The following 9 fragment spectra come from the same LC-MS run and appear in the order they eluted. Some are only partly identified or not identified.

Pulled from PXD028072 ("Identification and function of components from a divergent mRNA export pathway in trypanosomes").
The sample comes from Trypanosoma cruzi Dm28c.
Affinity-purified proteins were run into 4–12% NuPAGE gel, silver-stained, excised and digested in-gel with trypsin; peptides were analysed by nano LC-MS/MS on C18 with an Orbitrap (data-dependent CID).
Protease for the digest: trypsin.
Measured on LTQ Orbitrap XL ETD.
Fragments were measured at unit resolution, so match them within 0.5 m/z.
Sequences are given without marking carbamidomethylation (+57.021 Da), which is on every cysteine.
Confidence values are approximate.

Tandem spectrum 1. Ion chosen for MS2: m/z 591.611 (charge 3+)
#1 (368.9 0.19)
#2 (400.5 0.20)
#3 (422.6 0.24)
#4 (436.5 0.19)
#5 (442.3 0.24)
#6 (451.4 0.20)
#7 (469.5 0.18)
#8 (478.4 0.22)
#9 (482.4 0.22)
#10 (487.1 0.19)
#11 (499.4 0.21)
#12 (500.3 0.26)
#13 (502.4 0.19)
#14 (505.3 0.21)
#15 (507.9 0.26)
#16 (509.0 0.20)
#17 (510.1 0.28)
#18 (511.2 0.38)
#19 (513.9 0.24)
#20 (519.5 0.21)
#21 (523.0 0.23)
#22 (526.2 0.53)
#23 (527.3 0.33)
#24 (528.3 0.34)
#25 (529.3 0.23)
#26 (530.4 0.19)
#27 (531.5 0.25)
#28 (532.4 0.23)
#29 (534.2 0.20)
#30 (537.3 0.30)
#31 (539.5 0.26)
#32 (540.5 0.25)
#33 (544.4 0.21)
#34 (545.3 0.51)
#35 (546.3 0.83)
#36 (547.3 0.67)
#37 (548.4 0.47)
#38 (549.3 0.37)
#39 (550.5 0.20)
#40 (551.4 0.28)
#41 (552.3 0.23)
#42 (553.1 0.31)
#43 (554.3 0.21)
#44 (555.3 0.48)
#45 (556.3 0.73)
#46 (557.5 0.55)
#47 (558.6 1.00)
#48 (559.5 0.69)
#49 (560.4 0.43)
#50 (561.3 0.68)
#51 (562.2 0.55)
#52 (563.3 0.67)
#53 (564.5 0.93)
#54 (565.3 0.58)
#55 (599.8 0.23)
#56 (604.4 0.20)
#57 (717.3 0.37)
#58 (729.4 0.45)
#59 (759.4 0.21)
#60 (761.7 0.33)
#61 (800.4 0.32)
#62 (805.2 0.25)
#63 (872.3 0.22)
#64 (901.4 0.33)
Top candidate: YSNHQELTATQHTS(+27.99)K (0.50); YSNHQELTATQHT(+27.99)SK (0.35)
Same sequence; the site is what is uncertain.
Source protein: RNA-binding protein (TCDM_05647, V5BDL5)
Position in protein: 149-163
Peak assignments for the first candidate: 729.4 [y_6] | 901.4 [y_8] | 761.7 [y_13^2] | 800.4 [y_7] | 507.9 [y_9^2] | 500.3 [y_4] | 523.0 [b_9^2] | 872.3 [b_7] | 759.4 [b_6] | 451.4 [y_8^2]

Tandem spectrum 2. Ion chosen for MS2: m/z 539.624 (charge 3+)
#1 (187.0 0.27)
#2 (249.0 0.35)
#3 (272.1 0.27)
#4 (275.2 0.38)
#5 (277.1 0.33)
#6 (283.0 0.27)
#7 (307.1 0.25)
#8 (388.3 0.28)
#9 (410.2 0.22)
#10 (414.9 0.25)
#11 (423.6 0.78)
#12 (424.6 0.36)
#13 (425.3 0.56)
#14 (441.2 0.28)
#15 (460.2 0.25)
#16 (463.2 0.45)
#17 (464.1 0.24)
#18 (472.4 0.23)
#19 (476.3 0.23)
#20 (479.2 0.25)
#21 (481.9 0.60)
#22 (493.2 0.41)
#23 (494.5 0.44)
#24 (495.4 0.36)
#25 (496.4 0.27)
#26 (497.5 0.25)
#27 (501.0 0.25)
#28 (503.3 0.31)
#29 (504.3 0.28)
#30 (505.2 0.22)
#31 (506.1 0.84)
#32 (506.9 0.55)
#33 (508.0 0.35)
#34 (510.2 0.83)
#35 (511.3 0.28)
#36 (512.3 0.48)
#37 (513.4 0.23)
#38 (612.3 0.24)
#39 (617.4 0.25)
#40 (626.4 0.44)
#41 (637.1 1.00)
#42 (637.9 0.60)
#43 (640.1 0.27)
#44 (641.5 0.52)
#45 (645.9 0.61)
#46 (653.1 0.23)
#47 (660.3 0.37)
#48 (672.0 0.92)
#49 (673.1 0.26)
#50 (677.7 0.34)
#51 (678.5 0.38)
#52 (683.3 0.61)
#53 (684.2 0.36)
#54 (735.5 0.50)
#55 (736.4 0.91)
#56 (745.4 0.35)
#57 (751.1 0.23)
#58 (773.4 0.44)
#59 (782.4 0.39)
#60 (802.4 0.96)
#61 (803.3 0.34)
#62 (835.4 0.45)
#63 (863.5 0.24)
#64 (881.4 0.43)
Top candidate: (+42.01)-VHMNLVVVGHVDAGK (0.85)
Calculated mass: 1615.8504 Da
Source protein: Elongation factor 1-alpha (Ef-1-alpha) (TCDM_04654, V5DGZ5)
Position in protein: 6-20
Peak assignments: 672.0 [b_12^2] | 736.4 [b_6] | 683.3 [y_7] | 835.4 [b_7] | 626.4 [y_6] | 881.4 [y_9] | 782.4 [y_8] | 275.2 [y_3] | 684.2 [y_7 13C] | 441.2 [y_9^2] | 187.0 [y_2-NH3] | 410.2 [b_3]

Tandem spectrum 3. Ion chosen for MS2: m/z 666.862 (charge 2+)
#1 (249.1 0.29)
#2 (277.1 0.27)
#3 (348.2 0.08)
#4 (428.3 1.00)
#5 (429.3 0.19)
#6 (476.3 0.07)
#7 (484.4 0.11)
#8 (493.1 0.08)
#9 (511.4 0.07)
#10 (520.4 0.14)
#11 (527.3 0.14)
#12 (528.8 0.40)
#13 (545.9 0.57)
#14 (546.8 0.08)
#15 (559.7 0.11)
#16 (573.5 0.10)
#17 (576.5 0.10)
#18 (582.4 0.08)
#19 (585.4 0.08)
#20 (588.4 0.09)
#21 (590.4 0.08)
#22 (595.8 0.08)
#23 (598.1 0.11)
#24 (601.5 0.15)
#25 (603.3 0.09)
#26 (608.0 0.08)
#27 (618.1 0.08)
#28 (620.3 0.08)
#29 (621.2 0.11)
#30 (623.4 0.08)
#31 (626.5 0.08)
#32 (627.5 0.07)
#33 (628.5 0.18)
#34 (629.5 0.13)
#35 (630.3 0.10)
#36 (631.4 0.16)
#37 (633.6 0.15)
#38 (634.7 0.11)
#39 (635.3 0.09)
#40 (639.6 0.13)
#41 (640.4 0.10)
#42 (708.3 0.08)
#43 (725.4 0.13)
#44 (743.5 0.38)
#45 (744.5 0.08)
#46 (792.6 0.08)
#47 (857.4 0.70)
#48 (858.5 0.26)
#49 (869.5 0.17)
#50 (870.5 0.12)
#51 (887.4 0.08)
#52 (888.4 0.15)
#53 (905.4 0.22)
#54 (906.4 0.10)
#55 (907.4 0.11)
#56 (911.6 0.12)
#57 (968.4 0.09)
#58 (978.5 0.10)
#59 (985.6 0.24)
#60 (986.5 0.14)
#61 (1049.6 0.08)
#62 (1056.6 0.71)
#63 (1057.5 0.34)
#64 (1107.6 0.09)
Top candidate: YLAQNS(+27.99)TVPIAK (0.85)
Calculated mass: 1331.7085 Da
Source protein: Aminoglycoside phosphotransferase domain-containing protein (TCDM_08893, V5BFW1)
Position in protein: 495-506
Peak assignments: 428.3 [y_4] | 1056.6 [y_10] | 857.4 [y_8] | 528.8 [y_10^2] | 743.5 [y_7] | 1057.5 [y_10 13C] | 249.1 [a_2] | 277.1 [b_2] | 858.5 [y_8 13C] | 985.6 [y_9] | 905.4 [b_8] | 429.3 [y_4 13C] | 628.5 [y_6] | 888.4 [b_8-NH3] | 527.3 [y_5] | 986.5 [y_9 13C] | 725.4 [y_7-H2O] | 906.4 [b_8 13C] | 348.2 [b_3] | 744.5 [y_7 13C] | 585.4 [y_11^2] | 590.4 [b_5] | 887.4 [b_8-H2O] | 493.1 [y_9^2] | 476.3 [b_4]

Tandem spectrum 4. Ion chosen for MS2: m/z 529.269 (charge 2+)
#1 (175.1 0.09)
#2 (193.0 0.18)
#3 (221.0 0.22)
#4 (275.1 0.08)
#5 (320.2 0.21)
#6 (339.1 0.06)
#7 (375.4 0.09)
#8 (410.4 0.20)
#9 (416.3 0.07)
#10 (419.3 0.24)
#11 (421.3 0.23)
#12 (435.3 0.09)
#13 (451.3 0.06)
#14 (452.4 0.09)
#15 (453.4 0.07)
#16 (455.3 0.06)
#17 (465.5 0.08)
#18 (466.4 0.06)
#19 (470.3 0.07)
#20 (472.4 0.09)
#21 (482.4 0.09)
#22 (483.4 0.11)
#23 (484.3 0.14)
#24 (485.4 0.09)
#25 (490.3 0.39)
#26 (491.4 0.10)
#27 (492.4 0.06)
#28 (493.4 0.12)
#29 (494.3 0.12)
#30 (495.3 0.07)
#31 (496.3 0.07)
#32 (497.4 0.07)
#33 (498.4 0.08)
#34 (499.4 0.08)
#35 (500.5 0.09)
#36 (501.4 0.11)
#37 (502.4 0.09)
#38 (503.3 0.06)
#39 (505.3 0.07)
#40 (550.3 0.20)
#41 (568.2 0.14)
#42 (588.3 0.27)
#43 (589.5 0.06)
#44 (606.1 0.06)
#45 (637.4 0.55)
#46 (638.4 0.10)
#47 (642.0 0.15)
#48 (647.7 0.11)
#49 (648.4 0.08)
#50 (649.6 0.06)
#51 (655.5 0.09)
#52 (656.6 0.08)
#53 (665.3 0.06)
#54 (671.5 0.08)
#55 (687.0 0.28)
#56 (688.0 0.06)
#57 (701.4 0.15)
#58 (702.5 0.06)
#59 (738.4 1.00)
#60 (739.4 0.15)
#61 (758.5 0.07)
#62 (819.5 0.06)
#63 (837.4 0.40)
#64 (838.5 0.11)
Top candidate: GYVTFS(+27.99)SIR (0.75); GYVTFSS(+27.99)IR (0.15)
Same sequence; the site is what is uncertain.
Source protein: Probable eukaryotic initiation factor 4A (TCDM_00483, V5BS80)
Position in protein: 277-285
Peak assignments for the first candidate: 738.4 [y_6] | 637.4 [y_5] | 837.4 [y_7] | 490.3 [y_4] | 419.3 [y_7^2] | 421.3 [b_4] | 221.0 [b_2] | 320.2 [b_3] | 550.3 [b_5-H2O] | 193.0 [a_2] | 739.4 [y_6 13C] | 838.5 [y_7 13C] | 491.4 [y_4 13C] | 638.4 [y_5 13C] | 375.4 [y_3] | 175.1 [y_1] | 665.3 [b_6-H2O] | 819.5 [y_7-H2O]

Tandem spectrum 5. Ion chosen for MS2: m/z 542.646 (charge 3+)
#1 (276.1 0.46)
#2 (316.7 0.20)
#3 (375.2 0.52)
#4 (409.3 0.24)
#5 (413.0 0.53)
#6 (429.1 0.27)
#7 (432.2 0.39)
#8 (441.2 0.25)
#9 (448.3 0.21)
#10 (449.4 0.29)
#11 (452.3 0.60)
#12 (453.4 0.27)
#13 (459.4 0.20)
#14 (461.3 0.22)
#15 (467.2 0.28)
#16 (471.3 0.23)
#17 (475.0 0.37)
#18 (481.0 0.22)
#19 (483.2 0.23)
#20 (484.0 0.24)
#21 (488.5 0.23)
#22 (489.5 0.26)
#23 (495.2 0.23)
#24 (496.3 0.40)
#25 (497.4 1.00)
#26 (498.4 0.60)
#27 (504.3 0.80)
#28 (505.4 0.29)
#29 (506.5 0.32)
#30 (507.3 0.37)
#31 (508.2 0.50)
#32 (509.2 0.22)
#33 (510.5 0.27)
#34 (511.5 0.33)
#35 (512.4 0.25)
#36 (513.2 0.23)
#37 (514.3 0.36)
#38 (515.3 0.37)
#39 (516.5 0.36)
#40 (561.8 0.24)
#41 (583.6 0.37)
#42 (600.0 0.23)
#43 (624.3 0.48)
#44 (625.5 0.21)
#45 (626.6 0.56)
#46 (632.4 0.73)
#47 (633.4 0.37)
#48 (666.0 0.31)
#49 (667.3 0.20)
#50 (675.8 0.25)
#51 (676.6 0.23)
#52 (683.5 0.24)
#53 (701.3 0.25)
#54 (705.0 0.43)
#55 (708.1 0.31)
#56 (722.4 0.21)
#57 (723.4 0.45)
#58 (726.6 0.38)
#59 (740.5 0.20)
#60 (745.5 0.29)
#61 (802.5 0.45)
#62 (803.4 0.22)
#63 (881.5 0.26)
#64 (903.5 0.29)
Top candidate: (+27.99)-KAPLSVVTGLQEVTR (0.50); KAPLS(+27.99)VVTGLQEVTR (0.35)
Same sequence; the site is what is uncertain.
Source protein: 60S ribosomal protein L7a (TCDM_01690, V5DPU1)
Position in protein: 172-186
Peak assignments for the first candidate: 504.3 [y_4] | 632.4 [y_5] | 452.3 [y_8^2] | 626.6 [b_12^2] | 413.0 [b_8^2] | 375.2 [y_3] | 624.3 [b_6] | 276.1 [y_2] | 802.5 [y_7] | 723.4 [b_7] | 726.6 [b_14^2] | 633.4 [y_5 13C] | 507.3 [b_5-H2O] | 903.5 [y_8] | 745.5 [y_6] | 505.4 [y_4 13C] | 881.5 [b_9] | 675.8 [b_13^2] | 441.2 [b_9^2] | 561.8 [b_11^2] | 803.4 [y_7 13C] | 625.5 [b_6 13C] | 316.7 [y_5^2]

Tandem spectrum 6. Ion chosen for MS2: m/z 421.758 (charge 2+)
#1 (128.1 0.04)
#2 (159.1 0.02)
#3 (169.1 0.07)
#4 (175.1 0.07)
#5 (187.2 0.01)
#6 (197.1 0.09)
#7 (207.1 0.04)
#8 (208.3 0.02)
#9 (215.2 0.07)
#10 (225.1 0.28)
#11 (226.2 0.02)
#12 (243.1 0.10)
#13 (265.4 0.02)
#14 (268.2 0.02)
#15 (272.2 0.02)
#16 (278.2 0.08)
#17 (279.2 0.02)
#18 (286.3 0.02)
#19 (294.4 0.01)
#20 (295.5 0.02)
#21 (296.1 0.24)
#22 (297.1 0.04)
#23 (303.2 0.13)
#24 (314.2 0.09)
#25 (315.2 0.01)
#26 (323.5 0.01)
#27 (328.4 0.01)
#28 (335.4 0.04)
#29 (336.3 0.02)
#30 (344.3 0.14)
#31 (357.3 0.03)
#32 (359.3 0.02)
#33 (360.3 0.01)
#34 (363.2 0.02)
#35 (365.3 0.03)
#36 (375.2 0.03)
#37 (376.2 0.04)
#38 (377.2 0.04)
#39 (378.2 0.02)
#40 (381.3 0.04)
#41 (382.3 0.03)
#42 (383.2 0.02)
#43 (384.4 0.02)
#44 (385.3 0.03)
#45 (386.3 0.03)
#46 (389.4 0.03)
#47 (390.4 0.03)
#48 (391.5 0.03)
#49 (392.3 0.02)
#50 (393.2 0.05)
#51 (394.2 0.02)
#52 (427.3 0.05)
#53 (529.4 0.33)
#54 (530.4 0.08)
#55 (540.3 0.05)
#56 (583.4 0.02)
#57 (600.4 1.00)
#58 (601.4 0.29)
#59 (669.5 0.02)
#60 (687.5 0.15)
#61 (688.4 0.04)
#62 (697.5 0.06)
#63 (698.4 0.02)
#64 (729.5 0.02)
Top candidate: (+42.01)-LSALIQR (0.80)
Peak assignments: 600.4 [y_5] | 529.4 [y_4] | 601.4 [y_5 13C] | 225.1 [b_2-H2O] | 296.1 [b_3-H2O] | 687.5 [y_6] | 344.3 [y_6^2] | 303.2 [y_2] | 243.1 [b_2] | 314.2 [b_3] | 530.4 [y_4 13C] | 215.2 [a_2] | 175.1 [y_1] | 427.3 [b_4] | 540.3 [b_5] | 128.1 [a_1] | 688.4 [y_6 13C]

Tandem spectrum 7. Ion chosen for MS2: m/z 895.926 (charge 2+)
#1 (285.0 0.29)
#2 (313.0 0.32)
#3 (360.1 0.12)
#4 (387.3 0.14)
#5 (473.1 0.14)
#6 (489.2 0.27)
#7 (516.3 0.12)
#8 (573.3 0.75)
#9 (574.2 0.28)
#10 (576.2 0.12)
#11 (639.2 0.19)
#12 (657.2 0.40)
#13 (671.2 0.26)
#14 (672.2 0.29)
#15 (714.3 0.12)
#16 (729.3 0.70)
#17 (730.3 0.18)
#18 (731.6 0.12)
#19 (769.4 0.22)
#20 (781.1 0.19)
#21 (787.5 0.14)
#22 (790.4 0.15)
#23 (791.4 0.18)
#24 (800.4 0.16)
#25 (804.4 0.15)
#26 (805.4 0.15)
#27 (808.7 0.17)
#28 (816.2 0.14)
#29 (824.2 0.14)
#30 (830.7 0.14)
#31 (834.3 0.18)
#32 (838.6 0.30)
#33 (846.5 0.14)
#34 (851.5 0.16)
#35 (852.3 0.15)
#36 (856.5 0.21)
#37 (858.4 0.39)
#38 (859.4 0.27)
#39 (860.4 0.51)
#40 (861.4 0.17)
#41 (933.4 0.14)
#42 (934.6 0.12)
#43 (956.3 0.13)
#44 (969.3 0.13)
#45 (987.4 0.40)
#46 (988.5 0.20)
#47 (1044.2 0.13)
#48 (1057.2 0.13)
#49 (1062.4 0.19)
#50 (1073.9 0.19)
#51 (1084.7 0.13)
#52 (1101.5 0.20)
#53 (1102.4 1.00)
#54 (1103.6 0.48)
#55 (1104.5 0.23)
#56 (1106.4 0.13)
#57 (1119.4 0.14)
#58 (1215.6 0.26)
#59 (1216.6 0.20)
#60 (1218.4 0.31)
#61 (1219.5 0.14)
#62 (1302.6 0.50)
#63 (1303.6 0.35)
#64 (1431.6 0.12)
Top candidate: DPFESIDQ(+0.98)EGVGELVR (0.99)
Calculated mass: 1789.8370 Da
Peak assignments: 1102.4 [y_10] | 573.3 [y_5] | 729.3 [y_7] | 1302.6 [y_12] | 1103.6 [y_10 13C] | 987.4 [y_9] | 858.4 [y_8] | 1303.6 [y_12 13C] | 1218.4 [b_11] | 838.6 [y_15^2] | 672.2 [y_6] | 574.2 [y_5 13C] | 859.4 [y_8 13C] | 489.2 [b_4] | 671.2 [b_6-H2O] | 1215.6 [y_11] | 1216.6 [y_11 13C] | 988.5 [y_9 13C] | 1062.4 [b_9] | 730.3 [y_7 13C] | 804.4 [b_7] | 933.4 [b_8] | 1219.5 [b_11 13C] | 387.3 [y_3] | 1119.4 [b_10] | 360.1 [b_3] | 516.3 [y_4] | 1431.6 [y_13] | 576.2 [b_5]

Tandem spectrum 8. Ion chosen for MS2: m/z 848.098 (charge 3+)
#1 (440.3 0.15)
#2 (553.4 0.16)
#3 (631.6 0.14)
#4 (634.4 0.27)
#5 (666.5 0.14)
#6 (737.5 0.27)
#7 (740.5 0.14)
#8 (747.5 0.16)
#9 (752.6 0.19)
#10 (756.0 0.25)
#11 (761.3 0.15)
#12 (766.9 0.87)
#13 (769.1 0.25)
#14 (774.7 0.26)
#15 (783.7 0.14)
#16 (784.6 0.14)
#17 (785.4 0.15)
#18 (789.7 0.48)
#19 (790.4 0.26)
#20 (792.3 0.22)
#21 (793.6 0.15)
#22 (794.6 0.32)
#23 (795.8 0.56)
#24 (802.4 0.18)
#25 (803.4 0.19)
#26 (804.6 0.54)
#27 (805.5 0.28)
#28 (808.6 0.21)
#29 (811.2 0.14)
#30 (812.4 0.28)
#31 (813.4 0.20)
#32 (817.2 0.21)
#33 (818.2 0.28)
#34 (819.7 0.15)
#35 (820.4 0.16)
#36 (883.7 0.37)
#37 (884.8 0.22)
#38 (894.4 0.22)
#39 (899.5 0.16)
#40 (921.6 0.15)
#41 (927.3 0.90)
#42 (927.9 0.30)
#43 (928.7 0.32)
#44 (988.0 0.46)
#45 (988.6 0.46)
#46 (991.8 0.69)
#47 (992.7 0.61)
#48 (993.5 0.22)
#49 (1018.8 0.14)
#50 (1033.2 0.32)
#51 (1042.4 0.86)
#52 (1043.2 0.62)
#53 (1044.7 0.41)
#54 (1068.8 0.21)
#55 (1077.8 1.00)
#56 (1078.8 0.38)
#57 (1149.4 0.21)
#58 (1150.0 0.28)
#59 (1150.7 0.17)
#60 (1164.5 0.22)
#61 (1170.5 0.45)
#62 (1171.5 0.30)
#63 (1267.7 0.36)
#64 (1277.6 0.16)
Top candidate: AMGQATESSASQLEQTALALLGHAR picked at isotope +1 (0.98)
Calculated mass: 2540.2653 Da
Source protein: Symplekin C-terminal domain-containing protein (TCDM_10532, V5B755)
Position in protein: 1069-1093
Peak assignments: 1077.8 [y_21^2] | 927.3 [y_18^2] | 1042.4 [y_20^2] | 991.8 [y_19^2] | 804.6 [y_15^2] | 1170.5 [y_23^2] | 883.7 [y_17^2] | 737.5 [y_7] | 1149.4 [b_12] | 1150.7 [y_11] | 553.4 [y_5] | 761.3 [y_14^2] | 921.6 [y_9] | 440.3 [y_4] | 666.5 [y_6] | 811.2 [b_16^2]

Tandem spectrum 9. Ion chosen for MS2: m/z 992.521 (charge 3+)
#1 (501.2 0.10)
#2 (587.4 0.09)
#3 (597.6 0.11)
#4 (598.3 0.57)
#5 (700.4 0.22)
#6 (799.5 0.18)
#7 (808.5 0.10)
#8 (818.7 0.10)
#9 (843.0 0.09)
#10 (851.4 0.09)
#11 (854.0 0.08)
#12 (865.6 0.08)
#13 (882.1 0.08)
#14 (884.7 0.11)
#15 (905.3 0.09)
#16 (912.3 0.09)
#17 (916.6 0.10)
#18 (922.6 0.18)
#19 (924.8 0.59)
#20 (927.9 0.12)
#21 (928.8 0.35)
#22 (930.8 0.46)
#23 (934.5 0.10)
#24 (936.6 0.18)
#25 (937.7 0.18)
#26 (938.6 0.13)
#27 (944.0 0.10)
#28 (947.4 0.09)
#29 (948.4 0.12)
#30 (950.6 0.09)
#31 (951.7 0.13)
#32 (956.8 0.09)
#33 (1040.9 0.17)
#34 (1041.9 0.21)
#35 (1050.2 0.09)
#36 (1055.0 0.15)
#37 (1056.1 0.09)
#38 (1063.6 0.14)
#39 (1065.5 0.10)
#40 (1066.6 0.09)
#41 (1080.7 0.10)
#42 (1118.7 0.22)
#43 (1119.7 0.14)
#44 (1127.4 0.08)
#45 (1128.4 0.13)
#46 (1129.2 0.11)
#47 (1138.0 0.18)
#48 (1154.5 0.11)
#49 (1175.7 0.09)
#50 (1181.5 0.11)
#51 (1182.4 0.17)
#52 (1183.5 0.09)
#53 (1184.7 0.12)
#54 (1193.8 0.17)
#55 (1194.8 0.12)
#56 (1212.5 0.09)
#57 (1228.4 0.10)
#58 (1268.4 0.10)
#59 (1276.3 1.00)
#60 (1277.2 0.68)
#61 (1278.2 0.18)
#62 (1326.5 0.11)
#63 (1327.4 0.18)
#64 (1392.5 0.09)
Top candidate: LAHTPSLQCQWTEEVQEHVLSLIVR picked at isotope +2 (0.85)
Calculated mass: 2972.5178 Da
Source protein: Uncharacterized protein (TCDM_06825, V5BFQ6)
Position in protein: 227-251
Peak assignments: 1276.3 [y_21^2] | 930.8 [y_23^3] | 700.4 [y_6] | 936.6 [y_8] | 799.5 [y_7] | 1193.8 [y_10] | 1063.6 [y_17^2] | 1194.8 [y_10 13C] | 1326.5 [y_22^2] | 1065.5 [y_9] | 587.4 [y_5]